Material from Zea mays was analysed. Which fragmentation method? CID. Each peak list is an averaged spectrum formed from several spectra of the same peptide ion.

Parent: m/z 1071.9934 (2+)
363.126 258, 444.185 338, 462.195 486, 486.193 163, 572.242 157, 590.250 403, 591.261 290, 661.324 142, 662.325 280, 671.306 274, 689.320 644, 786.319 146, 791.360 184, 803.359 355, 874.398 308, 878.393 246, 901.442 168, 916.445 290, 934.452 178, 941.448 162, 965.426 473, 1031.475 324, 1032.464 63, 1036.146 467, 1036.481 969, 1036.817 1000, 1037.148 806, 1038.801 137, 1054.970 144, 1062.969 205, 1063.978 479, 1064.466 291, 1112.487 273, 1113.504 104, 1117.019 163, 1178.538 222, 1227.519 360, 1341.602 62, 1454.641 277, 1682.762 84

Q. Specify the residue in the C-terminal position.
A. R, arginine.

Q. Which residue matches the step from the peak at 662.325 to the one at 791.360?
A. The observed gap, 129.035, agrees with the residue mass of glutamate (E), 129.043.

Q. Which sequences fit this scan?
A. TC(+57.02)TVQVNLDFSSEQDMIR (0.99)

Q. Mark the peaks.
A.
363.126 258 b_3, 444.185 338 b_4-H2O, 462.195 486 b_4, 486.193 163 n/a, 572.242 157 b_5-H2O, 590.250 403 b_5, 591.261 290 b_5 13C, 661.324 142 a_6, 662.325 280 y_5, 671.306 274 b_6-H2O, 689.320 644 b_6, 786.319 146 n/a, 791.360 184 y_6, 803.359 355 b_7, 874.398 308 n/a, 878.393 246 y_7, 901.442 168 n/a, 916.445 290 b_8, 934.452 178 n/a, 941.448 162 y_16++, 965.426 473 y_8, 1031.475 324 b_9, 1032.464 63 b_9 13C, 1036.146 467 n/a, 1036.481 969 n/a, 1036.817 1000 n/a, 1037.148 806 n/a, 1038.801 137 n/a, 1054.970 144 n/a, 1062.969 205 parent-H2O++, 1063.978 479 n/a, 1064.466 291 n/a, 1112.487 273 y_9, 1113.504 104 y_9 13C, 1117.019 163 n/a, 1178.538 222 b_10, 1227.519 360 y_10, 1341.602 62 n/a, 1454.641 277 y_12, 1682.762 84 n/a

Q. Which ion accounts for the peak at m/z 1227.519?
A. m/z 1227.519 is assigned as y_10, that is, the last 10 residues (DFSSEQDMIR), charge 1+.

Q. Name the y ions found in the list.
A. y5, y6, y7, y8, y9, y10, y12 and y16.